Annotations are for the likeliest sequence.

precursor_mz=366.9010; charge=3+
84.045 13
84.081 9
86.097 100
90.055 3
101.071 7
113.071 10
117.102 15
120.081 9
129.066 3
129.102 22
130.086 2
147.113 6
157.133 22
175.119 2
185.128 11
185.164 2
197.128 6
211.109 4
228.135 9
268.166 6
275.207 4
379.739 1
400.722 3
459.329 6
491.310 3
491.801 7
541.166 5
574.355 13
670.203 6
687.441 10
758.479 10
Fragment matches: y1 +K = 147.113, y2 +K = 275.207, y4 +AL = 459.329, y5 +D = 574.355, y6 +L = 687.441, y7 +A = 758.479, y7++ = 379.739, b2 +VQ = 228.135, y1-H2O = 129.102, y1-NH3 = 130.086, y9-H2O++ = 491.310, y9-NH3++ = 491.801, b2-NH3 = 211.109, int LA-CO = 157.133, int LA = 185.128, Q-NH3 immonium = 84.045, K-NH3 immonium = 84.081, L/I immonium = 86.097, Q immonium = 101.071
Candidate: VQLALDALKK
Posterior probability: 99%
Modified residues: none
Elemental formula: C50H91N13O14
Calculated mass: 1097.6808 Da
Intensity explained: 79%
Bonds covered: 7 of 9
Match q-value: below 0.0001
Observed mass: 1097.681 Da

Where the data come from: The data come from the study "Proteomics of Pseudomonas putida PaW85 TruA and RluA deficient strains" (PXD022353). The sample was prepared from Pseudomonas putida KT2440. Conditions of this sample: strain: PaW85 (KT2440 isogenic); material: whole cells; genotype: rluA deletion; medium: M9 glucose + casamino acids; time: mid-log phase. Peptides were generated by digestion with trypsin. Tandem mass spectra were obtained on LTQ Orbitrap XL.